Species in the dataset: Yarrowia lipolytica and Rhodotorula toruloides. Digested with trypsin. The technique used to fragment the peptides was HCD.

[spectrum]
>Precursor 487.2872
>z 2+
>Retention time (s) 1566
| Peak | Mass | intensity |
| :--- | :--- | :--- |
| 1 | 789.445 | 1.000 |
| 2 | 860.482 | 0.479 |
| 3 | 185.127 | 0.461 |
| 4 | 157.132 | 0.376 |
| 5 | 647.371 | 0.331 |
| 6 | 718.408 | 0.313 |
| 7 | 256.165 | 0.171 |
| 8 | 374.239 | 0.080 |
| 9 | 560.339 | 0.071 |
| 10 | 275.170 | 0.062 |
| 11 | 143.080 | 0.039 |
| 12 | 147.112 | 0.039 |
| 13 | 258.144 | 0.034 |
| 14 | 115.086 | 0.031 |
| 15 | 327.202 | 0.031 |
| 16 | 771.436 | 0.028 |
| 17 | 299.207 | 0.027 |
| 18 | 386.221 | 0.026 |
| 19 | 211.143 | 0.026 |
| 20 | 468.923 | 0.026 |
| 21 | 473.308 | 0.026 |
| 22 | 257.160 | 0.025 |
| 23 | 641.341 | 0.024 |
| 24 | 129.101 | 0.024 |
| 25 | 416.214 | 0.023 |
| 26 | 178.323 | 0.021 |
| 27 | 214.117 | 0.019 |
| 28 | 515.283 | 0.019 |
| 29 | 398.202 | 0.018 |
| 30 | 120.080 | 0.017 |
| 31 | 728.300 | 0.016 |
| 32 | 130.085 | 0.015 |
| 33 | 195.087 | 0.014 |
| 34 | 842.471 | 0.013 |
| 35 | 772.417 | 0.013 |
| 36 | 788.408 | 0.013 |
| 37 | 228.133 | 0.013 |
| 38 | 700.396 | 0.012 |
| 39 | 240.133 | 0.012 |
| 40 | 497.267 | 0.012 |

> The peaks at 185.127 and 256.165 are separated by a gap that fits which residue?
Gap: 71.038 | Match: alanine (A) | Residue mass: 71.037

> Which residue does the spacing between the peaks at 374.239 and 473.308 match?
The observed gap, 99.069, agrees with the residue mass of valine (V), 99.068.

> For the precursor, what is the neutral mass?
The expression (m/z − 1.00728) × 2 evaluates to 972.560 Da.

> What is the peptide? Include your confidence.
IAAASSVVQK (99%)

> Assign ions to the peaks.
int. AA-CO 115.086; y1-H2O 129.101; y1-NH3 130.085; int. AA 143.080; y1 147.112; a2 157.132; b2 185.127; int. AAA 214.117; int. VQ 228.133; b3 256.165; y2-H2O 257.160; y2-NH3 258.144; y2 275.170; a4 299.207; b4 327.202; y3 374.239; y8-H2O++ 386.221; y4 473.308; y5 560.339; y6 647.371; y7-H2O 700.396; y7 718.408; y8-H2O 771.436; y8-NH3 772.417; y8 789.445; y9-H2O 842.471; y9 860.482

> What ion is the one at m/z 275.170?
mz=275.170; ion=y2; description=the last 2 residues (QK), charge 1+

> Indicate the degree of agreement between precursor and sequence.
-0.6 ppm, based on a calculated m/z of 487.2875.

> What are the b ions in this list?
b2, b3 and b4.

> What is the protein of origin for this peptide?
Homoaconitase, mitochondrial (RHTO0S_02e06700g, A0A061AI12, Rhodotorula toruloides), residues 388 to 397 (shared; other genes: 2).